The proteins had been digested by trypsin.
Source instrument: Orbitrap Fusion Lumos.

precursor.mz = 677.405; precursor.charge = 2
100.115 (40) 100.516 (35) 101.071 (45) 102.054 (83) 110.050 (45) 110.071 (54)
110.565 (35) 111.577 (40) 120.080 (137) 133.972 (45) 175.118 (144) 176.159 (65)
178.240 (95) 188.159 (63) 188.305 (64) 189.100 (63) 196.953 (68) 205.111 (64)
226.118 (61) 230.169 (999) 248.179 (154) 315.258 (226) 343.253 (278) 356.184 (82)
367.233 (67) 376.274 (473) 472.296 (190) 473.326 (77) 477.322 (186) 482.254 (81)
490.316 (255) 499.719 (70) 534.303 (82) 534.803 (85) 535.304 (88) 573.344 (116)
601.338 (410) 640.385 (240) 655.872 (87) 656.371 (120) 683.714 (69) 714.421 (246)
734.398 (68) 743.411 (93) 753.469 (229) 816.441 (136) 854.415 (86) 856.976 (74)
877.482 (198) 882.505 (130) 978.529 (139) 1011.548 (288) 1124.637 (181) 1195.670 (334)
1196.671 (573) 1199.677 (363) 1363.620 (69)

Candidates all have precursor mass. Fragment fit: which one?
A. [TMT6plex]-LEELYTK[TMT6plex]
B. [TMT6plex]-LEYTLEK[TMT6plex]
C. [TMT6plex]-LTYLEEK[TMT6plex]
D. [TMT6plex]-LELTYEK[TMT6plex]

A - [TMT6plex]-LEELYTK[TMT6plex].

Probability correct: 99%
Fragment annotation:
102.054 → Imm-E
230.169 → tag ion
315.258 → a1+
343.253 → b1+
376.274 → y1+
472.296 → b2+
477.322 → y2+
573.344 → a3+
601.338 → b3+
640.385 → y3+
714.421 → b4+
753.469 → y4+
877.482 → b5+
882.505 → y5+
978.529 → b6+
1011.548 → y6+